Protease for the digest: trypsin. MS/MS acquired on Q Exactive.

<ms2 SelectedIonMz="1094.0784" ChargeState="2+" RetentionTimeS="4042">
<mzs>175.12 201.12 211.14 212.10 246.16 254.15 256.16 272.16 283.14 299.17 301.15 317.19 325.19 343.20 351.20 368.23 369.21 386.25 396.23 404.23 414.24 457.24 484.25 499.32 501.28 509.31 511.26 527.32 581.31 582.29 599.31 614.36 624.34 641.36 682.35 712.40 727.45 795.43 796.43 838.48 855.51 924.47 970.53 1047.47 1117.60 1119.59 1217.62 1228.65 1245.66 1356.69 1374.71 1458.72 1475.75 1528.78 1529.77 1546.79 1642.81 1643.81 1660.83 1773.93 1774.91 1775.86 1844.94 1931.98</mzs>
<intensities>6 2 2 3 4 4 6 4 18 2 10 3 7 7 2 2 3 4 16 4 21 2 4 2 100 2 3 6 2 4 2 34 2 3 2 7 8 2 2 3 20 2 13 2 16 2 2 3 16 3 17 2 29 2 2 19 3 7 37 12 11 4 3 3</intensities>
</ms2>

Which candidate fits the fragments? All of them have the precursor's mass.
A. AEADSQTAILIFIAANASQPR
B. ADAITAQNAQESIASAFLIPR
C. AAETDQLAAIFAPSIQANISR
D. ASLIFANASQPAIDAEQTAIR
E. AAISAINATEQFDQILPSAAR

Select E (AAISAINATEQFDQILPSAAR). Count of matched b and y ions: 1 for A, 1 for B, 1 for C, 2 for D and 25 for E.

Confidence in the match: confident, 99%
Fragment annotation: 175.12 is y1, 201.12 is internal-IS, 211.14 is internal-LP, 246.16 is y2, 254.15 is internal-AIS-H2O, 256.16 is b3, 272.16 is internal-AIS, 299.17 is internal-AIN, 317.19 is y3, 325.19 is b4-H2O, 343.20 is b4, 369.21 is internal-LPSA, 396.23 is b5-H2O, 404.23 is y4, 414.24 is b5, 484.25 is y5-NH3, 499.32 is a6, 501.28 is y5, 509.31 is b6-H2O, 527.32 is b6, 614.36 is y6, 624.34 is b7-NH3, 641.36 is b7, 712.40 is b8, 727.45 is y7, 838.48 is y8-NH3, 855.51 is y8, 924.47 is b10-H2O, 970.53 is y9, 1117.60 is y10, 1217.62 is b12, 1245.66 is y11, 1356.69 is y12-H2O, 1374.71 is y12, 1458.72 is y13-NH3, 1475.75 is y13, 1528.78 is y14-H2O, 1529.77 is y14-NH3, 1546.79 is y14, 1642.81 is y15-H2O, 1643.81 is y15-NH3, 1660.83 is y15, 1773.93 is y16, 1844.94 is y17, 1931.98 is y18